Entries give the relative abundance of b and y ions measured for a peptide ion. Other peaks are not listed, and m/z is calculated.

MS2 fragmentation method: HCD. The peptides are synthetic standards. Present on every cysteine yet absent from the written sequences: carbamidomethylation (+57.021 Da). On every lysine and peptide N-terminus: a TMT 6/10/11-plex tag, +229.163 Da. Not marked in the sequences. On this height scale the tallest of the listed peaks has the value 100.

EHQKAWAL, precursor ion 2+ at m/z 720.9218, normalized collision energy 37
(203.139, 1%)(y2+) (359.213, 59%)(b1+) (491.298, 63%)(b4++)
(496.272, 35%)(b2+) (526.816, 100%)(b5++) (541.819, 9%)(y7++)
(619.856, 82%)(b6++) (624.330, 30%)(b3+) (655.375, 45%)(b7++)
(817.513, 25%)(y5+) (945.572, 18%)(y6+) (981.588, 5%)(b4+)
(1082.631, 24%)(y7+)

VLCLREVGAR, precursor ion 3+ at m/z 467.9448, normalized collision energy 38
(175.119, 100%)(y1+) (246.156, 6%)(y2+) (303.178, 49%)(y3+)
(329.239, 52%)(b1+) (400.741, 12%)(y7++) (402.246, 56%)(y4+)
(436.273, 25%)(b5++) (442.323, 65%)(b2+) (480.756, 8%)(y8++)
(500.794, 29%)(b6++) (531.289, 65%)(y5+) (537.298, 33%)(y9++)
(550.328, 9%)(b7++) (578.839, 69%)(b8++) (602.353, 62%)(b3+)
(614.358, 43%)(b9++) (715.437, 11%)(b4+)

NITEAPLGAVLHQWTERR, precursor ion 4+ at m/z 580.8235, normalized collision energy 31
(166.114, 1%)(y2++) (175.119, 5%)(y1+) (331.220, 3%)(y2+)
(344.213, 4%)(b1+) (451.578, 1%)(y11+++) (457.297, 13%)(b2+)
(506.757, 3%)(y7++) (521.623, 38%)(y13+++) (545.302, 4%)(y14+++)
(558.345, 11%)(b3+) (563.299, 6%)(y8++) (612.833, 6%)(y9++)
(648.352, 10%)(y10++) (676.863, 93%)(y11++) (687.387, 57%)(b4+)
(733.405, 45%)(y12++) (758.425, 57%)(b5+) (781.931, 100%)(y13++)
(817.450, 10%)(y14++) (881.971, 8%)(y15++)

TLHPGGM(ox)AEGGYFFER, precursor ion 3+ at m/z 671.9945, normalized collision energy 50
(175.119, 31%)(y1+) (226.119, 3%)(y3++) (291.184, 9%)(b3++)
(304.162, 4%)(y2+) (331.218, 100%)(b1+) (368.221, 6%)(b5++)
(396.732, 9%)(b6++) (444.302, 69%)(b2+) (451.230, 4%)(y3+)
(470.250, 2%)(b7++) (581.361, 33%)(b3+) (598.298, 4%)(y4+)
(761.362, 2%)(y5+) (818.383, 2%)(y6+) (875.405, 8%)(y7+)
(1004.447, 2%)(y8+) (1075.484, 2%)(y9+)

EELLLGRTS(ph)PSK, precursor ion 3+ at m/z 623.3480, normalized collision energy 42
(280.684, 7%)(y3++) (359.213, 22%)(b1+) (376.276, 48%)(y1+)
(463.308, 25%)(y2+) (488.255, 39%)(b2+) (520.819, 32%)(b7++)
(560.361, 100%)(y3+) (571.343, 8%)(b8++) (601.339, 52%)(b3+)
(714.424, 48%)(b4+) (827.508, 18%)(b5+) (884.529, 9%)(b6+)

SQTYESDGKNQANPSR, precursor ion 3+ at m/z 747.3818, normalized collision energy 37
(175.119, 19%)(y1+) (262.151, 2%)(y2+) (317.202, 11%)(b1+)
(359.204, 15%)(y3+) (445.261, 11%)(b2+) (473.247, 6%)(y4+)
(544.284, 5%)(y5+) (546.308, 12%)(b3+) (572.325, 2%)(y8++)
(600.836, 100%)(y9++) (658.349, 4%)(y10++) (672.342, 5%)(y6+)
(701.865, 17%)(y11++) (709.372, 10%)(b4+) (727.880, 7%)(b9++)
(766.387, 3%)(y12++) (784.901, 10%)(b10++) (786.385, 8%)(y7+)
(838.414, 14%)(b5+) (847.918, 6%)(y13++) (848.931, 13%)(b11++)
(884.449, 14%)(b12++) (898.442, 8%)(y14++) (925.446, 3%)(b6+)
(941.471, 31%)(b13++) (962.472, 7%)(y15++) (1033.513, 26%)(b15++)
(1040.473, 39%)(b7+) (1200.665, 6%)(y9+) (1315.692, 2%)(y10+)
(1402.724, 3%)(y11+) (1531.766, 2%)(y12+)

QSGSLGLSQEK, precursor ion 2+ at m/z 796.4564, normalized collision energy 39
(358.229, 100%)(b1+) (376.276, 99%)(y1+) (445.261, 38%)(b2+)
(502.282, 25%)(b3+) (505.318, 47%)(y2+) (589.314, 59%)(b4+)
(633.377, 25%)(y3+) (702.398, 39%)(b5+) (720.409, 61%)(y4+)
(759.420, 58%)(b6+) (833.493, 11%)(y5+) (872.504, 33%)(b7+)
(890.514, 45%)(y6+) (959.536, 17%)(b8+) (1003.599, 10%)(y7+)
(1087.594, 10%)(b9+) (1090.631, 6%)(y8+) (1147.652, 14%)(y9+)
(1216.637, 14%)(b10+) (1234.684, 27%)(y10+)

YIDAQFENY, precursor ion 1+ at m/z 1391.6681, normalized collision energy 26
(393.234, 22%)(b1+) (506.318, 28%)(b2+) (572.235, 1%)(y4+)
(621.345, 100%)(b3+) (692.382, 41%)(b4+) (700.294, 1%)(y5+)
(820.440, 86%)(b5+) (967.509, 51%)(b6+) (999.442, 3%)(y8+)
(1096.551, 62%)(b7+) (1210.594, 42%)(b8+)

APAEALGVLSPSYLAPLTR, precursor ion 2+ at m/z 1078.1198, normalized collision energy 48
(175.119, 43%)(y1+) (276.167, 8%)(y2+) (301.207, 100%)(b1+)
(389.251, 1%)(y3+) (398.260, 13%)(b2+) (486.303, 27%)(y4+)
(557.341, 12%)(y5+) (598.340, 52%)(b4+) (669.377, 36%)(b5+)
(670.425, 7%)(y6+) (782.461, 12%)(b6+) (833.488, 4%)(y7+)
(839.482, 34%)(b7+) (920.520, 2%)(y8+) (938.551, 9%)(b8+)
(1017.573, 9%)(y9+) (1051.635, 3%)(b9+) (1104.605, 4%)(y10+)
(1138.667, 2%)(b10+) (1217.689, 4%)(y11+) (1373.779, 4%)(y13+)
(1486.863, 2%)(y14+) (1557.900, 1%)(y15+)

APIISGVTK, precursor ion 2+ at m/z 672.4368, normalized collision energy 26
(301.207, 88%)(b1+) (376.276, 8%)(y1+) (398.260, 3%)(b2+)
(477.323, 12%)(y2+) (511.344, 11%)(b3+) (522.337, 20%)(y8++)
(576.392, 3%)(y3+) (624.428, 18%)(b4+) (633.413, 14%)(y4+)
(711.460, 8%)(b5+) (720.445, 31%)(y5+) (768.482, 3%)(b6+)
(833.529, 16%)(y6+) (867.550, 7%)(b7+) (946.613, 2%)(y7+)
(968.598, 4%)(b8+) (1043.666, 100%)(y8+)